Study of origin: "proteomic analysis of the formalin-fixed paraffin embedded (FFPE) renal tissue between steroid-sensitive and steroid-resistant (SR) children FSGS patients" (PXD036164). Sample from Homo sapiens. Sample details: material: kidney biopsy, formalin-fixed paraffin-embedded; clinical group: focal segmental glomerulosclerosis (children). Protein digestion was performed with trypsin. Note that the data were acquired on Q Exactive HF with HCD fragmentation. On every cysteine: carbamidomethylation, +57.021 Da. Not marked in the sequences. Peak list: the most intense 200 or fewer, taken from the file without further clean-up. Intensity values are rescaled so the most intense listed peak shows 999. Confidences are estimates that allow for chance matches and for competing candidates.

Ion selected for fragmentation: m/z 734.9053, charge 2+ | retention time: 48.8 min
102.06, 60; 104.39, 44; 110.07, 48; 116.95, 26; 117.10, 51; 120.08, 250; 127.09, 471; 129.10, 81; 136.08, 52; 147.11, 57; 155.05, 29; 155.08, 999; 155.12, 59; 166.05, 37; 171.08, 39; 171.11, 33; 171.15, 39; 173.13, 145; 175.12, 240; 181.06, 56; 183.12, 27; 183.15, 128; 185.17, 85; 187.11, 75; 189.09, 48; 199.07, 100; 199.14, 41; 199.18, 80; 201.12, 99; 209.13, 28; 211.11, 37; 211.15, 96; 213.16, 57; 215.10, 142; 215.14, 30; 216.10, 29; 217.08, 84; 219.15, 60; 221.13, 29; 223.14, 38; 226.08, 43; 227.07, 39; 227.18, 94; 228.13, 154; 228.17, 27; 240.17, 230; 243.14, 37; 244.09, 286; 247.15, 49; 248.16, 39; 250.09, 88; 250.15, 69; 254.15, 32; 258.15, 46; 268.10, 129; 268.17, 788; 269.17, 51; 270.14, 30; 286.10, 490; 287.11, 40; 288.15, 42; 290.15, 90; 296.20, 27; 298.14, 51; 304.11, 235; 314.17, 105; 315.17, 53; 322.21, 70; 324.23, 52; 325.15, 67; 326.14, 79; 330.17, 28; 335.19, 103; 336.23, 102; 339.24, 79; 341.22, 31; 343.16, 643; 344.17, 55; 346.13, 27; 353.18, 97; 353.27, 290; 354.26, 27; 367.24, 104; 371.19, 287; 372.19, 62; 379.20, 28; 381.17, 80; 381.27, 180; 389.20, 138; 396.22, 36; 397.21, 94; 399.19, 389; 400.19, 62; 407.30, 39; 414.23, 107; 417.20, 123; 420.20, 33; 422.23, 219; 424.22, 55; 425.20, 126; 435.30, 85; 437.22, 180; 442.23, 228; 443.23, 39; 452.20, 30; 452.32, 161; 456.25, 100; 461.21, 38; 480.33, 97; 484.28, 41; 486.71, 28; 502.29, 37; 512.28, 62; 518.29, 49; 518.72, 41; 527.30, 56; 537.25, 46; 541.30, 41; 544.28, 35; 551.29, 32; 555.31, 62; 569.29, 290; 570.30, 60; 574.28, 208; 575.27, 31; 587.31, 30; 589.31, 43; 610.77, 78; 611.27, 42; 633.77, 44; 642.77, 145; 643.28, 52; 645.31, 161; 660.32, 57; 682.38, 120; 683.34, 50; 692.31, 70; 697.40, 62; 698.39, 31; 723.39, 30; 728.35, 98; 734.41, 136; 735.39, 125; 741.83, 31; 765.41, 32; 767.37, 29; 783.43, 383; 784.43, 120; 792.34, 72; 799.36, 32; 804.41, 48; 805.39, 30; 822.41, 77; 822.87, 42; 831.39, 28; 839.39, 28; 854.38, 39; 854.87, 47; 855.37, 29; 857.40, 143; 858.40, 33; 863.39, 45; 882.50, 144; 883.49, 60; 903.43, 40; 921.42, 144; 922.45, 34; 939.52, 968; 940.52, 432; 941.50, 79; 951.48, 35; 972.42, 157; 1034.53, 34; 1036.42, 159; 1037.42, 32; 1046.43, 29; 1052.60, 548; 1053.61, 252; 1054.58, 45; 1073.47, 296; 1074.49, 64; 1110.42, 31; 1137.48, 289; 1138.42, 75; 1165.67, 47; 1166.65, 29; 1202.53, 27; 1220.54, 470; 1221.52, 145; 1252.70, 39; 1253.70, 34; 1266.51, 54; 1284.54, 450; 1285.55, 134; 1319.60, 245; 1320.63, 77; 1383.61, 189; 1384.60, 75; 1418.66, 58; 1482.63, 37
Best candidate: ESSIIGVTLFSSTK
Estimated probability: 99%
Molecular formula: C65H109N15O23
Calculated monoisotopic mass: 1467.7821 Da
Bonds covered: 12 of 13
Source protein: Quinone oxidoreductase (CRYZ, Q08257)
Protein's organism: Homo sapiens
Observed mass: 1467.796 Da
Order not shown by the fragments: E1-S2
Peak annotations: a1 = 102.06, immonium F = 120.08, y1-18 = 129.10, y1 = 147.11, a2 = 189.09, b2-18 = 199.07, b2 = 217.08, y2 = 248.16, GVT internal = 258.15, b3-18 = 286.10, b3-18 iso1 = 287.11, b3 = 304.11, y3 = 335.19, a4 = 389.20, b4-18 = 399.19, b4-18 iso1 = 400.19, b4 = 417.20, y4 = 422.23, b5-18 = 512.28, y10-17(2+) = 518.29, y5-18 = 551.29, y5 = 569.29, y5 iso1 = 570.30, b6 = 587.31, y6 = 682.38, y7-18 = 765.41, y7 = 783.43, y7 iso1 = 784.43, y8 = 882.50, y9 = 939.52, y9 iso1 = 940.52, y10 = 1052.60, y10 iso1 = 1053.61, y11 = 1165.67
Another precursor seems to contribute: GPLLVQDVVFTDEM[+15.9949]AHFDR [z=3] - b2 = 155.08, y1 = 175.12, b3 = 268.17, y2 = 290.15, y3 = 437.22, y4 = 574.28, y5 = 645.31, y8 = 1036.42, y10 = 1284.54, y11 = 1383.61